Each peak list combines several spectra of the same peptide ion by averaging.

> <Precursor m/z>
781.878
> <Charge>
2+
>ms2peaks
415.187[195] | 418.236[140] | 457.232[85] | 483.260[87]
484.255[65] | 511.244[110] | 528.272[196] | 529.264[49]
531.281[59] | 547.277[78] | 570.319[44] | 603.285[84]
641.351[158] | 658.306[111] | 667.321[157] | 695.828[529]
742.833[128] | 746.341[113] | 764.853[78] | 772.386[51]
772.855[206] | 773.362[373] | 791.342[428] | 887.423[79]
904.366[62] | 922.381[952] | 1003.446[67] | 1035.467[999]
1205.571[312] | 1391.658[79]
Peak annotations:
ion	m/z
b5	415.187
y3	418.236
b6-NH3	511.244
b6	528.272
y4-H2O	529.264
y4	547.277
y10(2+)	603.285
b7	641.351
y5-H2O	658.306
y11(2+)	667.321
y12(2+)	695.828
y13(2+)	746.341
b8	772.386
precursor-H2O(2+)	772.855
precursor-NH3(2+)	773.362
y6	791.342
b9	887.423
y7-H2O	904.366
y7	922.381
y8	1035.467
y10	1205.571
Top hit: ATGQGIIMDEEKDR (99%)
PTMs: none | Share of listed intensity explained: 89%

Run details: The sample was sourced from Zea mays. Fragmented by CID.